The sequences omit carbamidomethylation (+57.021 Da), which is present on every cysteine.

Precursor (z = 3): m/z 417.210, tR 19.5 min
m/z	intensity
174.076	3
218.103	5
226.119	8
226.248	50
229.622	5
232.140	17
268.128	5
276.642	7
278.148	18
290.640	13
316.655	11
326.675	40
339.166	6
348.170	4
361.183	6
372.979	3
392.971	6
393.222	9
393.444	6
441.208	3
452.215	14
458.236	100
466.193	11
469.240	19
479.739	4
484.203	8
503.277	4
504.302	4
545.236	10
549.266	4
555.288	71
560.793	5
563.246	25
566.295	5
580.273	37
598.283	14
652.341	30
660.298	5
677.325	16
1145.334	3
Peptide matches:
1. EDKPQPPPEGR: 0.99
Calculated mass: 1248.6099 Da | Intensity explained: 70% | Bond coverage: 7 of 10 | Observed mass: 1248.608 Da
Peaks accounted for:
| m/z | ion |
|---|---|
| 458.236 | y4 |
| 555.288 | y5 |
| 326.675 | y6 2+ |
| 580.273 | b5-H2O |
| 652.341 | y6 |
| 469.240 | internal DKPQ |
| 278.148 | y5 2+ |
| 232.140 | y2 |
| 677.325 | b6-H2O |
| 598.283 | b5 |
| 452.215 | b4-H2O |
| 290.640 | b5-H2O 2+ |
| 226.119 | internal PQ |
| 339.166 | b6-H2O 2+ |
| 361.183 | y3 |
| 229.622 | y4 2+ |
| 560.793 | y10 2+ |
| 503.277 | y9 2+ |
| 348.170 | b6 2+ |
| 441.208 | y4-NH3 |

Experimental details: Material from Arabidopsis thaliana was analysed. Phosphopeptides enriched by HAMMOC (hydroxy acid-modified metal oxide chromatography); label-free quantification by data-dependent acquisition on a Q Exactive. Recorded for this sample: strain: Col-0; genotype: wild type; material: root; treatment: abscisic acid (ABA); dose: 50 µM; time: 0 min; extract: phosphopeptide enrichment (HAMMOC). Enzymatic digestion was performed using trypsin. Mass spectrometer: Q Exactive. Fragmentation method: HCD.